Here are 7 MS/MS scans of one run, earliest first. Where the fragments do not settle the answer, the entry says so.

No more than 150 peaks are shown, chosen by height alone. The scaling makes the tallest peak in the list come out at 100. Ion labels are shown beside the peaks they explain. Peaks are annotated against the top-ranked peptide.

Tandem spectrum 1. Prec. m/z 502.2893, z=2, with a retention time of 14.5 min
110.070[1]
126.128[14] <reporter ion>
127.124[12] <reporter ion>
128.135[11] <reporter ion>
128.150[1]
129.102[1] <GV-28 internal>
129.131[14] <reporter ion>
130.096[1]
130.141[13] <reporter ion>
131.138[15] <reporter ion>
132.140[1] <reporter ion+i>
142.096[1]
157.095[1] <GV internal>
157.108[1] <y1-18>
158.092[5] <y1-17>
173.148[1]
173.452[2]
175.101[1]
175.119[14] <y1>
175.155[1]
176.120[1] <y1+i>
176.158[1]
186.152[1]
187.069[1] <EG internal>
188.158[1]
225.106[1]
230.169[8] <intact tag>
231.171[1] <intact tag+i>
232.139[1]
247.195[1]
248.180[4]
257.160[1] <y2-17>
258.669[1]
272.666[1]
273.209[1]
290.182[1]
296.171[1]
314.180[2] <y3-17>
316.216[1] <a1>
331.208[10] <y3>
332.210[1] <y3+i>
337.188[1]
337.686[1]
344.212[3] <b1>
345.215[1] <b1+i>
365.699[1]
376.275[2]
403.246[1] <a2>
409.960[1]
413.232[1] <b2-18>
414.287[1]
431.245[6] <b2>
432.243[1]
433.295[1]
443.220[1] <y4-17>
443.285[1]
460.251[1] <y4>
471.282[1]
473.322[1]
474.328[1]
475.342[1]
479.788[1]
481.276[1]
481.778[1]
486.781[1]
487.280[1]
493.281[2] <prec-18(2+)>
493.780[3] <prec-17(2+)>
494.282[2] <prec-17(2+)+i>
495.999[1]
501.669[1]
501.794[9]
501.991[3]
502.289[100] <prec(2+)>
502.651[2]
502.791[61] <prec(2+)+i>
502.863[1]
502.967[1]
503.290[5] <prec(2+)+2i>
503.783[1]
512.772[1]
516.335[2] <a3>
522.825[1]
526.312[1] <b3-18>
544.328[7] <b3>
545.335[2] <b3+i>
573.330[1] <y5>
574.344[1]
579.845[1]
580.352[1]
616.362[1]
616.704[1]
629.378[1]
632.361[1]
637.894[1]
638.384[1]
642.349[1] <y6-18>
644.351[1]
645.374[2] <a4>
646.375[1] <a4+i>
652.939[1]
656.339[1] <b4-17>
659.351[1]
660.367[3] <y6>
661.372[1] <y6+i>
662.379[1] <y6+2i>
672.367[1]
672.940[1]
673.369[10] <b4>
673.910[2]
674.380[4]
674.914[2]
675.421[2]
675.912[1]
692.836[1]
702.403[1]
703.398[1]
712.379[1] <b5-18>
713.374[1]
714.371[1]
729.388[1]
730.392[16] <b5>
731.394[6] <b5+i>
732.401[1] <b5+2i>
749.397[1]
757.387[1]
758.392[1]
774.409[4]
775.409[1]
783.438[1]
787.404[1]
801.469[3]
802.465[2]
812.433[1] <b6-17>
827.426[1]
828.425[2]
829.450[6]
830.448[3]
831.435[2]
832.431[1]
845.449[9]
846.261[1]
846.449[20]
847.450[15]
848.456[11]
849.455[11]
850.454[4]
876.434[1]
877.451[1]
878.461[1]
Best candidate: [TMT6plex]-NSIEGVR 0.99
Monoisotopic mass: 1002.5661 Da
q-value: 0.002

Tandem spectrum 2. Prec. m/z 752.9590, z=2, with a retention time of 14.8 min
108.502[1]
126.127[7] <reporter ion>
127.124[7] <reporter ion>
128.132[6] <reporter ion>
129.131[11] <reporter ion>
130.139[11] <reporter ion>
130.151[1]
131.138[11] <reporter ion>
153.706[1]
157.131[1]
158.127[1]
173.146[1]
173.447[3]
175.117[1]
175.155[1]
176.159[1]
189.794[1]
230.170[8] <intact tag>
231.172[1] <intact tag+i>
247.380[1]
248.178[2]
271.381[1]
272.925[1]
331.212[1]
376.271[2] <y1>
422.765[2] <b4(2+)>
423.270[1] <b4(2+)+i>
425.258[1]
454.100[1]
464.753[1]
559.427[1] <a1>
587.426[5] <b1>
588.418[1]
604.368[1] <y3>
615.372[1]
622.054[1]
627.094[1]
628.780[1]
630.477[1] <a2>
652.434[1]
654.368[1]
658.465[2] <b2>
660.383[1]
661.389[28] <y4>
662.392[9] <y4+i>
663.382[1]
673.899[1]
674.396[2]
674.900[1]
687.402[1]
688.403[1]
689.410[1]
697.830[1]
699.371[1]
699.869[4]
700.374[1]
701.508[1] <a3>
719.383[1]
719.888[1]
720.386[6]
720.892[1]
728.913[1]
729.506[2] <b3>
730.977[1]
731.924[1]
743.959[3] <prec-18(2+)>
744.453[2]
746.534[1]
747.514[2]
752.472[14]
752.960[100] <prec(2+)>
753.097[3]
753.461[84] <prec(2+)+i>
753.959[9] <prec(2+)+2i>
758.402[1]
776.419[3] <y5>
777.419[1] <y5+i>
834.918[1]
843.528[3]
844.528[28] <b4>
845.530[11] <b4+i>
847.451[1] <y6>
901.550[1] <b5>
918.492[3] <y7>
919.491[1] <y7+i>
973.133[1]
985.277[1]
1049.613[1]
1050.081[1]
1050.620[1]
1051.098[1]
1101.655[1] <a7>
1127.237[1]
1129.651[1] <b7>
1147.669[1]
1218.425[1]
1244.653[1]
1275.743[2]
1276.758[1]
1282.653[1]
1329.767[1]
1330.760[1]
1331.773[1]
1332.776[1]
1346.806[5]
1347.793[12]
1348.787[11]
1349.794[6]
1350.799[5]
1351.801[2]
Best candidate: [TMT6plex]-K[TMT6plex]AAN[Deamidated]GPMK[TMT6plex] 0.99
Monoisotopic mass: 1503.9052 Da
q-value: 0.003

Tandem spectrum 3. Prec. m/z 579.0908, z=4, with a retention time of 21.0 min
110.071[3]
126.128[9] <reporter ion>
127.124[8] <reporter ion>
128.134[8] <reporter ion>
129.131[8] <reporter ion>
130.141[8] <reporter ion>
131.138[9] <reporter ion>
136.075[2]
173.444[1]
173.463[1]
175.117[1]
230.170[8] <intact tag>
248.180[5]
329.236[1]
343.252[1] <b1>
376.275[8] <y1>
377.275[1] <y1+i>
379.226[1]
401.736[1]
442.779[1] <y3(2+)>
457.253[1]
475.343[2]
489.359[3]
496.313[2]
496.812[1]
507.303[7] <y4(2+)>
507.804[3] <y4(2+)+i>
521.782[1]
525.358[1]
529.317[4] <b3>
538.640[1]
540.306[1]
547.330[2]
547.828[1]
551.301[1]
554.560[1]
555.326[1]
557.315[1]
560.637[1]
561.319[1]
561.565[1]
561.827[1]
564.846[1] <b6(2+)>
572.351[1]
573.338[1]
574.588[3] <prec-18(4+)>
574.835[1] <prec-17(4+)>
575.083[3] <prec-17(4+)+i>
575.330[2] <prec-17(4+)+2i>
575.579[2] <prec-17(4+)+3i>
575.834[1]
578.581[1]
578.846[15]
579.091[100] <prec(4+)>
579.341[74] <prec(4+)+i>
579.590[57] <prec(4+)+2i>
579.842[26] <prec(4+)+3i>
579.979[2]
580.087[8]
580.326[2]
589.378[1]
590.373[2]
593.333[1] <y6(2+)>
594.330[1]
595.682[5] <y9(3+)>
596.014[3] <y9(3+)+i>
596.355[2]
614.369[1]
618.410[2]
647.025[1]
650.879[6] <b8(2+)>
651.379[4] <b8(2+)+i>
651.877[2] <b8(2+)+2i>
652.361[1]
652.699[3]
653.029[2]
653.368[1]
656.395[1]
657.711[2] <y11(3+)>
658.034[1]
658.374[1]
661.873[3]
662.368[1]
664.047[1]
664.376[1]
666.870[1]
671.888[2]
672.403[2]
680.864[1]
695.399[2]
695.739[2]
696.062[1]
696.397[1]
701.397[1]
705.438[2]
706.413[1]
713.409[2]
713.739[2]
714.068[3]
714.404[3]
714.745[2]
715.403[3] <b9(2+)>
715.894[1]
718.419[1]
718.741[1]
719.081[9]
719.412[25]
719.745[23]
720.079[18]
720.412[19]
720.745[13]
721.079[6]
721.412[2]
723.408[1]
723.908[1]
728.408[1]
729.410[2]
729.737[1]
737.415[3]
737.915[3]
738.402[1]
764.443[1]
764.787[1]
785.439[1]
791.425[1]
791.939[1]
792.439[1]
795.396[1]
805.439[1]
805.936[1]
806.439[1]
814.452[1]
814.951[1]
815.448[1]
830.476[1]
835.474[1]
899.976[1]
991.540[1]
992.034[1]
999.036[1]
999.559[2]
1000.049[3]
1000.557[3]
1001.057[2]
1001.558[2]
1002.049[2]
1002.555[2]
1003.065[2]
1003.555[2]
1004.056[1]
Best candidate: [TMT6plex]-LADK[TMT6plex]LEGDEK[TMT6plex]EK[TMT6plex] plus a sodium ion in place of a proton (+21.982 Da), site not determined 0.90

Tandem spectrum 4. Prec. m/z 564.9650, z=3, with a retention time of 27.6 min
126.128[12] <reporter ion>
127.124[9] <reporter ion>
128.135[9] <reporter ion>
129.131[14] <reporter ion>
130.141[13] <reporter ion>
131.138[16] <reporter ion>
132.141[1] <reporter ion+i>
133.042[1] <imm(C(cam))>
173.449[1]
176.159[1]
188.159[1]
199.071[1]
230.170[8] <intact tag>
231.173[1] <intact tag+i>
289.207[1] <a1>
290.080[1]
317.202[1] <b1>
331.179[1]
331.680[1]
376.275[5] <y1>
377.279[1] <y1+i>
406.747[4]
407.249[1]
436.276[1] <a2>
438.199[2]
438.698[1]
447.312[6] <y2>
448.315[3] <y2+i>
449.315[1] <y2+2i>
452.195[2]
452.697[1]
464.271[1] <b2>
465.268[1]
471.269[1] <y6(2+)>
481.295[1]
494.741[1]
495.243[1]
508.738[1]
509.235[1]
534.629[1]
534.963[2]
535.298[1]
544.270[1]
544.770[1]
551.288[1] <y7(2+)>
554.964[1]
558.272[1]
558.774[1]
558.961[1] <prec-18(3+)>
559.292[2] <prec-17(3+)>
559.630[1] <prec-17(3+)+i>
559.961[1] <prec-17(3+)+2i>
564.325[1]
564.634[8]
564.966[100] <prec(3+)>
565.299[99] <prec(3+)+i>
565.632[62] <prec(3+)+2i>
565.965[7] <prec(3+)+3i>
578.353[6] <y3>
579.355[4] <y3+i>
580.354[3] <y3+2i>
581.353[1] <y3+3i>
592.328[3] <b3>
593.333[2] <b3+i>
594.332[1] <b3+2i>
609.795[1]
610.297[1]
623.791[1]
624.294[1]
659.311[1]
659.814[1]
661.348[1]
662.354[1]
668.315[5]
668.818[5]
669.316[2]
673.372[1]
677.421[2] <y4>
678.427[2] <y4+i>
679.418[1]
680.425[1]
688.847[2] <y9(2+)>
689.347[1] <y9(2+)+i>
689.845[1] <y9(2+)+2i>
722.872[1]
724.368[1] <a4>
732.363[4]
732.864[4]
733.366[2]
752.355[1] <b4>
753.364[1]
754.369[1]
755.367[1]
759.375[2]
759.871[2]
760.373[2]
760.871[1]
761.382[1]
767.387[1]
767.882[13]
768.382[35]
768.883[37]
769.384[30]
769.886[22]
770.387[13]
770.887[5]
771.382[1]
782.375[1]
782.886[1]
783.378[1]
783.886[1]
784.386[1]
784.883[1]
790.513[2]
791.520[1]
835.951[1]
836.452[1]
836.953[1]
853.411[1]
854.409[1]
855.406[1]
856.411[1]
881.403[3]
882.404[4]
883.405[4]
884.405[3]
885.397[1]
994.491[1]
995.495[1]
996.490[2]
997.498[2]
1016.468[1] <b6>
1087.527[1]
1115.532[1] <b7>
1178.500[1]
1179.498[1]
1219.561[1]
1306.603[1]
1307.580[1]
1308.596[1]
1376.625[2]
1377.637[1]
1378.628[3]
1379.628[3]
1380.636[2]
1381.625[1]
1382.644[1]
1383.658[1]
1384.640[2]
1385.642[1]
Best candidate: [TMT6plex]-SFQC[Carbamidomethyl]ELVMAK[TMT6plex] plus a sodium ion in place of a proton (+21.982 Da), site not determined 0.90

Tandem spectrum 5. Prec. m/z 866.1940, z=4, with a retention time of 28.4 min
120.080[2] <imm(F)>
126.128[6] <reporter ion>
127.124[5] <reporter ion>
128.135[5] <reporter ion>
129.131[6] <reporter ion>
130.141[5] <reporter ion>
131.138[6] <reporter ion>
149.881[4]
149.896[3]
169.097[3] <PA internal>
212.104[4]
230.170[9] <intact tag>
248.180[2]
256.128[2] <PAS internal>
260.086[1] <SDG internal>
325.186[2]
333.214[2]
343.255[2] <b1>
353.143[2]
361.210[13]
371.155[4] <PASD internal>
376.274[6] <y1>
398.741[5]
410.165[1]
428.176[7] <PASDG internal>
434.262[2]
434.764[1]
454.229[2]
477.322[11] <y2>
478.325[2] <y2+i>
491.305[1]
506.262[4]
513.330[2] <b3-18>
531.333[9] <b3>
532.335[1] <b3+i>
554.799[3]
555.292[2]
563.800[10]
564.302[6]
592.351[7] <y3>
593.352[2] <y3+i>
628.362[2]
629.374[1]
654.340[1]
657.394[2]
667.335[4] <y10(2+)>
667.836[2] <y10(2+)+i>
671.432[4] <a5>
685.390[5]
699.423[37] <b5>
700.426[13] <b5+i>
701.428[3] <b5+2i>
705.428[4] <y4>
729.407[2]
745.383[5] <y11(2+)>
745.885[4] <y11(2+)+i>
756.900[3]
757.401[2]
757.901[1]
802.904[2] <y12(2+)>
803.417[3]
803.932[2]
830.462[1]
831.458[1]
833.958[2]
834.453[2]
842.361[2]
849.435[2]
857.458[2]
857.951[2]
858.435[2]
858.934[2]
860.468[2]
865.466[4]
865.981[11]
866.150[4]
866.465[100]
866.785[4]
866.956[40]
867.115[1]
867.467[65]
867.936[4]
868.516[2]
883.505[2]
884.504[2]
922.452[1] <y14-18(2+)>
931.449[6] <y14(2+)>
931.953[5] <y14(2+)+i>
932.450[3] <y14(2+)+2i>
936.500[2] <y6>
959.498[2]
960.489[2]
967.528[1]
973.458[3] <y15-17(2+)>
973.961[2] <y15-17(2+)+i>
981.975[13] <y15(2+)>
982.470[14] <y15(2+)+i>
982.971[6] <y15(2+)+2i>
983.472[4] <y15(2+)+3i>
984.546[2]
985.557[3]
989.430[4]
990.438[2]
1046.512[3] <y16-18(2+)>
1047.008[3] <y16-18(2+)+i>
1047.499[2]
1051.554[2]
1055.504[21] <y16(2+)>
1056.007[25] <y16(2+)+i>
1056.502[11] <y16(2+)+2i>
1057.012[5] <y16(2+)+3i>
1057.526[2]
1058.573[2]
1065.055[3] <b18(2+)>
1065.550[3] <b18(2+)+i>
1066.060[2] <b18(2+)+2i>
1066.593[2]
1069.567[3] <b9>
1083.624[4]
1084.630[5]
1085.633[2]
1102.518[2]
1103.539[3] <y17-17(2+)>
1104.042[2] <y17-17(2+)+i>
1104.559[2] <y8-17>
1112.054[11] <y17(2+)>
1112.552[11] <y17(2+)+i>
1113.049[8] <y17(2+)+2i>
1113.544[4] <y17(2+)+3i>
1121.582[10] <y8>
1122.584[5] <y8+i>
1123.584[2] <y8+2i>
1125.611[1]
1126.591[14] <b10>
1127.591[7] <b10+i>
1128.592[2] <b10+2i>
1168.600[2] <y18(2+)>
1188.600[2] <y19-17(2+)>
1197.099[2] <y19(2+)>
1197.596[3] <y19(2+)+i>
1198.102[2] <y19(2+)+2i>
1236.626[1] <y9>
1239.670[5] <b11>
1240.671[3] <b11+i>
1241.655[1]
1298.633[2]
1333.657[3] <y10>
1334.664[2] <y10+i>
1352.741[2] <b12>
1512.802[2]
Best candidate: [TMT6plex]-ISTPAPASDGLLFTEQDRPN[Deamidated]GQAC[Carbamidomethyl]LDTK[TMT6plex] 0.98
Monoisotopic mass: 3460.7550 Da
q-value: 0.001
Organism: Arabidopsis thaliana

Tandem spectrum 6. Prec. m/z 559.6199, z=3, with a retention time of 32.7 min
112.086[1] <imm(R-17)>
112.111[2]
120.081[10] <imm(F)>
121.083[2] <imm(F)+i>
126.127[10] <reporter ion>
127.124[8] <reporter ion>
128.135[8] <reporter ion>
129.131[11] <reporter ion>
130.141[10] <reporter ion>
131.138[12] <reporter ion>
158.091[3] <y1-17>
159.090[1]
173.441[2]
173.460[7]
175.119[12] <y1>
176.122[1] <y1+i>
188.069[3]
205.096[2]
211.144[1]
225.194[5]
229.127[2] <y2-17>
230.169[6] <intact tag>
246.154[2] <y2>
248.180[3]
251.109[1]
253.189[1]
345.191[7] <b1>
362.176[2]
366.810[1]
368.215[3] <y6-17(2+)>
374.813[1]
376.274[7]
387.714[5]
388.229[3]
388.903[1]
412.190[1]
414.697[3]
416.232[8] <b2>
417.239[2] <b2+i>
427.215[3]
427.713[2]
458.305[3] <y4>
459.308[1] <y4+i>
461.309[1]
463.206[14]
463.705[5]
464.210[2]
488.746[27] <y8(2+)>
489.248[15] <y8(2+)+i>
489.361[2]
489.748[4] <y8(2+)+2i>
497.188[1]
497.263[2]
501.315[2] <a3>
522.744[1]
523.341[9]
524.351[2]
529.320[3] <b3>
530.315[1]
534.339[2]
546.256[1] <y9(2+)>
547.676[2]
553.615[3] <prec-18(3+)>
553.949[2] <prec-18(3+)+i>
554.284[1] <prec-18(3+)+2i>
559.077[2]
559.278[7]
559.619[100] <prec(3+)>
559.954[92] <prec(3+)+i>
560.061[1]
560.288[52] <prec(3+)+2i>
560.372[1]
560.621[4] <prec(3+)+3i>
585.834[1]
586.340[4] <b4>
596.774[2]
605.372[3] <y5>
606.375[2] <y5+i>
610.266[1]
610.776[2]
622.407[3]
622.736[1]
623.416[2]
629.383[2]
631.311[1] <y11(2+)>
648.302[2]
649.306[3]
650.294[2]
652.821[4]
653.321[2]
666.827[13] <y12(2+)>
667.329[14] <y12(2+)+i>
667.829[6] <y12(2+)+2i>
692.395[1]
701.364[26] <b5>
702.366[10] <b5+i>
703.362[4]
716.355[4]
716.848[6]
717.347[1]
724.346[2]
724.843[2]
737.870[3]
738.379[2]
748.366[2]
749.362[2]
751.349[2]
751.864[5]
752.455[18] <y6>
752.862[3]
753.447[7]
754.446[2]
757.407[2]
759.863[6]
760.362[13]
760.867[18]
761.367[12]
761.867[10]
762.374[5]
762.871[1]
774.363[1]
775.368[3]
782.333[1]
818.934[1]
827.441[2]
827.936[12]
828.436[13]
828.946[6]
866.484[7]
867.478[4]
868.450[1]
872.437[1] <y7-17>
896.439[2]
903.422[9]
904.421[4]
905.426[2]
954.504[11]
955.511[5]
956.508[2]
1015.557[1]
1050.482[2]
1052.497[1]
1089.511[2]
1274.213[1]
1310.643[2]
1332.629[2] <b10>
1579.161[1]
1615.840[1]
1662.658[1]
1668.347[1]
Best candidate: [TMT6plex]-DAIGDSDFFLVAR plus a sodium ion in place of a proton (+21.982 Da), site not determined 0.90
Organism: Arabidopsis thaliana

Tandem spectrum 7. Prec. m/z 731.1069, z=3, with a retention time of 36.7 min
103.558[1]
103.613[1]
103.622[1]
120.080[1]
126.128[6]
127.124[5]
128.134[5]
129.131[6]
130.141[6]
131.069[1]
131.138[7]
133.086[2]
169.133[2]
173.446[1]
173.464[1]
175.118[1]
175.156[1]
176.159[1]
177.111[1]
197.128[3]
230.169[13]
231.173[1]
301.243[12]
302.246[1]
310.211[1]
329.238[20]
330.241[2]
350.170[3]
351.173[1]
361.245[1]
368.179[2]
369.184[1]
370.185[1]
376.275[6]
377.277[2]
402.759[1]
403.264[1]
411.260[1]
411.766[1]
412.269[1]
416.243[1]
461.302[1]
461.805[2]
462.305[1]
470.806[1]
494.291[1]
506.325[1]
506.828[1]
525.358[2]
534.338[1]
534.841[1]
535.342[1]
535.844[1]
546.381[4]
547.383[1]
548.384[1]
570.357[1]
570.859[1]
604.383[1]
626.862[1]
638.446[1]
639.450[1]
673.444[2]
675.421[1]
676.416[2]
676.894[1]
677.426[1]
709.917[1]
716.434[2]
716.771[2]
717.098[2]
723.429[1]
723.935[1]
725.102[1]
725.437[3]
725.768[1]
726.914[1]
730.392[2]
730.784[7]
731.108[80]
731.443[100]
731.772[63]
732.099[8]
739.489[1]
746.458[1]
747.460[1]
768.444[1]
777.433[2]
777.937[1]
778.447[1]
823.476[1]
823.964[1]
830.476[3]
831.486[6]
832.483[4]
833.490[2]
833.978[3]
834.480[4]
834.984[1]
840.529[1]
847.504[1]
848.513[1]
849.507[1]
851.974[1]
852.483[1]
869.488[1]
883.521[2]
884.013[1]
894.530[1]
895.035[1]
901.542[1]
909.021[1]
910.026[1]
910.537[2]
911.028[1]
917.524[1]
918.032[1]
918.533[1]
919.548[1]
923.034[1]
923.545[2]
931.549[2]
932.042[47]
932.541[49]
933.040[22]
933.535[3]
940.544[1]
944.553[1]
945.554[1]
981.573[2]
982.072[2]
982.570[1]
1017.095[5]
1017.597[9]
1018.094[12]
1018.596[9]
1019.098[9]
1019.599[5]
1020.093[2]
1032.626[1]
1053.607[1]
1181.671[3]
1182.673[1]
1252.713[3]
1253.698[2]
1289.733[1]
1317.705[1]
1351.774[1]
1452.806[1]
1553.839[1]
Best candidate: no peptide assigned

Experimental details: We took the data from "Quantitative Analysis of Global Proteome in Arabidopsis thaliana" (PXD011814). organism=Arabidopsis thaliana. The sample: material: seedling. The protease used was trypsin. Instrument: Q Exactive (fragmentation by HCD).